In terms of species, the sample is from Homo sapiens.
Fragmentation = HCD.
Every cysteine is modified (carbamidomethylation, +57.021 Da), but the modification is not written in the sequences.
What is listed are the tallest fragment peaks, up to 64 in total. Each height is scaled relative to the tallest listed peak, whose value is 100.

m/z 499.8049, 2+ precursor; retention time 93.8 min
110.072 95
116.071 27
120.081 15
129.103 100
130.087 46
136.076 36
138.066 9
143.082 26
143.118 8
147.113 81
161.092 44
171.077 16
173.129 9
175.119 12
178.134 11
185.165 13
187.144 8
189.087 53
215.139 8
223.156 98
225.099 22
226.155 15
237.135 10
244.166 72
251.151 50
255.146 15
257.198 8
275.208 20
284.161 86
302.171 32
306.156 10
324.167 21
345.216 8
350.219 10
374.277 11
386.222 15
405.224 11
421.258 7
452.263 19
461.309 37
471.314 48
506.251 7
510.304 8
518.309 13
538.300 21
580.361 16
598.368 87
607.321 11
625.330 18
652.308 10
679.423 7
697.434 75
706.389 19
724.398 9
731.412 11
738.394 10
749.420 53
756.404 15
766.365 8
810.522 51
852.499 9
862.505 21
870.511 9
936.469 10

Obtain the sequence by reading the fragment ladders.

From precursor m/z 499.8049 and charge 2+, the neutral mass comes to 997.595 Da.

For the y series, read from the C-terminus and start from water plus a proton (19.018):
y1 147.113: +128.095 = K
y2 275.208: +128.095 = K
y3 374.277: +99.069 = V
y4 461.309: +87.032 = S
y5 598.368: +137.059 = H
y6 697.434: +99.066 = V
y7 810.522: +113.088 = L/I
Whole peptide (MH+) minus the last y ion: 188.08 = a gap that fits G + M, or S + T (order open)

b series from the N-terminal end, starting value H+ (1.007):
b2 189.087: +188.080 = a gap that fits G + M, or S + T (order open)
b3 302.171: +113.084 = L/I
b5 538.300: +236.129 = a gap that fits H + V (order open)
b6 625.330: +87.030 = S
b7 724.398: +99.068 = V
b8 852.499: +128.101 = K
Going from the last b ion to the whole peptide (MH+ minus water): 128.09 = K

So far the sequence reads [gap 188.080]LVHSVKK, with masses in place of the unread parts. L is written for L/I.

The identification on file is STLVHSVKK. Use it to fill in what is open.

- ST: calculated 188.080, observed 188.080
Calculated mass 997.592 Da; observed 997.595 Da.

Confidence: confident
Fragment matches:
ion	m/z
H immonium	110.072
y1-H2O	129.103
y1-NH3	130.087
y1	147.113
a2	161.092
b2-H2O	171.077
internal TL-CO	187.144
b2	189.087
internal TL	215.139
internal HS	225.099
internal VH	237.135
y2-H2O	257.198
y2	275.208
b3-H2O	284.161
b3	302.171
internal VHS-H2O	306.156
internal VHS	324.167
internal LVH	350.219
y3	374.277
internal HSVK	452.263
y4	461.309
a5	510.304
b5	538.300
y5-H2O	580.361
y5	598.368
b6-H2O	607.321
b6	625.330
y6-H2O	679.423
y6	697.434
b7-H2O	706.389
b7	724.398
y7	810.522
b8	852.499